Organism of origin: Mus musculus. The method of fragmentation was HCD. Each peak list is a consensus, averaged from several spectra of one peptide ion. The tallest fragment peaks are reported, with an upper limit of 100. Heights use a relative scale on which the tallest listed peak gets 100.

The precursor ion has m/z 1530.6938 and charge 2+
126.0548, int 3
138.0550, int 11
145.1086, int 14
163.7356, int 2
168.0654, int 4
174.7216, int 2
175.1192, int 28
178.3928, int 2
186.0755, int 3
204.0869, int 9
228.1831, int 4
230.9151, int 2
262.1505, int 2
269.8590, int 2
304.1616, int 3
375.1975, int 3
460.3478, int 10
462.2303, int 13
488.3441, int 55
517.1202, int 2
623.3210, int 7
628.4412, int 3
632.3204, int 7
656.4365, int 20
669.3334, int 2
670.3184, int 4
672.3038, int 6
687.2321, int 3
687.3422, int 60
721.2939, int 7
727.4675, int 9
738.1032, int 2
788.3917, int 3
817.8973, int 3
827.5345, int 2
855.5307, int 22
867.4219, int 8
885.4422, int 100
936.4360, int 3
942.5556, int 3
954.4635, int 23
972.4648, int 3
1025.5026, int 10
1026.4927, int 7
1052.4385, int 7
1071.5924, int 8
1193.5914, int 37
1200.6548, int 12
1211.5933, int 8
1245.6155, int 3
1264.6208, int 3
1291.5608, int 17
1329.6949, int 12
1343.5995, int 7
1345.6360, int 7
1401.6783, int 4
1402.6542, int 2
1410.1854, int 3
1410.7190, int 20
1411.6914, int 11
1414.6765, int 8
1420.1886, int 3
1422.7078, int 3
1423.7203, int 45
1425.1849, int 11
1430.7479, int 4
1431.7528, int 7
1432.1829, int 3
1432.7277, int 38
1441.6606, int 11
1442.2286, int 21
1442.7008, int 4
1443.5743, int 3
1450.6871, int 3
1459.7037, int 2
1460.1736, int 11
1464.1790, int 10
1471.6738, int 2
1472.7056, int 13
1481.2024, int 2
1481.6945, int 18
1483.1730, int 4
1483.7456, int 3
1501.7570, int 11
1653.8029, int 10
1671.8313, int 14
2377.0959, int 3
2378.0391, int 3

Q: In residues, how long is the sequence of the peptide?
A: 26 amino acid residues.

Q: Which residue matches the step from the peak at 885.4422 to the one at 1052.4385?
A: Peak-to-peak difference 166.9963; matches serine (S) with phosphorylation, residue mass 166.9984.

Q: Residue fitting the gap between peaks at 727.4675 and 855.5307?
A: The residue mass of glutamine (Q) is 128.0586, which matches the gap of 128.0632.

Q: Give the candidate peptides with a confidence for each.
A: [iTRAQ4plex]-AK[iTRAQ4plex]PAAQSEEETATS[Phospho]PAAS[Phospho]PTPQSAER
Reliability: confident, 98%

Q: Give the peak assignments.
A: {"y8": 885.4422, "y6": 687.3422, "b2": 488.3441, "y12-H3PO4": 1193.5914, "y1": 175.1192, "y9-H3PO4": 954.4635, "b6": 855.5307, "b4": 656.4365, "precursor-H3PO4 2+": 1481.6945, "y12": 1291.5608, "tag ion": 145.1086, "b14-H3PO4": 1671.8313, "y4": 462.2303, "b10": 1329.6949, "b9": 1200.6548, "b12": 1501.7570, "y10-H3PO4": 1025.5026, "a2": 460.3478, "b5": 727.4675, "b8": 1071.5924, "y8-H2O": 867.4219, "y10-H3PO4 isotope": 1026.4927, "b23 2+": 1343.5995, "y9": 1052.4385, "b11": 1430.7479, "y6-NH3": 670.3184, "y23-H3PO4": 2378.0391, "a4": 628.4412, "b12-H2O": 1483.7456, "y7": 788.3917, "y3": 375.1975, "y2": 304.1616, "b7": 942.5556, "a6": 827.5345, "y6-H2O": 669.3334}

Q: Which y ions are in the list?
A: y1, y2, y3, y4, y6, y7, y8, y9 and y12.

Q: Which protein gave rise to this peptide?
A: Eukaryotic translation initiation factor 3 subunit B (Eif3b, Q8JZQ9), residues 62 to 87.

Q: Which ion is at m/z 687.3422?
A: m/z 687.3422 is labelled y6, which refers to the last 6 residues (PQSAER), charge 1+.

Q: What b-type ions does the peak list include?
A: b2, b4, b5, b6, b7, b8, b9, b10, b11, b12 and b23.